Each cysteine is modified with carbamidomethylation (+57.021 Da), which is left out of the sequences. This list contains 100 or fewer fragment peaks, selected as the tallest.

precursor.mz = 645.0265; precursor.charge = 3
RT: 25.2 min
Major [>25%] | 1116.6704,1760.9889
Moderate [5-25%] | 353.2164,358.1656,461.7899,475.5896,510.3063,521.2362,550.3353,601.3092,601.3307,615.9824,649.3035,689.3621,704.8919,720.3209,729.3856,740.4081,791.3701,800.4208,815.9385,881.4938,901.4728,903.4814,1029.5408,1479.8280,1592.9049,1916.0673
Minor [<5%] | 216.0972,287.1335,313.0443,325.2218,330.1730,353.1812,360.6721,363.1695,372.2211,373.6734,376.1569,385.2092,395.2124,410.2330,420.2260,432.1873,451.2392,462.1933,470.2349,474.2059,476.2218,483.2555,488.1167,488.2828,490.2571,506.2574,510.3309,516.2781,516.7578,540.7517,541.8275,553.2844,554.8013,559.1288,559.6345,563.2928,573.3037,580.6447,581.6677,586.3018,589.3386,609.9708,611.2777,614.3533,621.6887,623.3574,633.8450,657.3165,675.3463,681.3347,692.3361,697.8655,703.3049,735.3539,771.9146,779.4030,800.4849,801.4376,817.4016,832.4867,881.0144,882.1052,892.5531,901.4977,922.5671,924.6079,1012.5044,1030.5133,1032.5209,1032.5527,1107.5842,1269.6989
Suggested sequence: ATPALAYEPPPVEKPKPK (prob. 99%)
Mods: none | Calculated mass: 1932.0720 Da | Matched intensity: 43% | Bonds covered: 9 of 17 | Taxon: Caulobacter vibrioides | Termini: one end was not made by the enzyme | Order not shown by the fragments: A1-T2, P11-K18
Peaks accounted for:
y8	922.5671
y8^2	461.7899
y9^2	510.3063
y10	1116.6704
y11^2	623.3574
y12^2	704.8919
y13	1479.8280
y13^2	740.4081
y14	1592.9049
y15^2	832.4867
y16	1760.9889
y16^2	881.0144
b8	817.4016
y10-17^2	550.3353
y11-18^2	614.3533
internal-PALA	353.2164
internal-PALAY	516.2781

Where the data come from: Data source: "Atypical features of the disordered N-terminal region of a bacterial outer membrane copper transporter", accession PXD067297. Biological source: Caulobacter vibrioides NA1000. Sample conditions: strain: NA1000; medium: PYE. The protease used was trypsin. Data were collected on timsTOF Pro.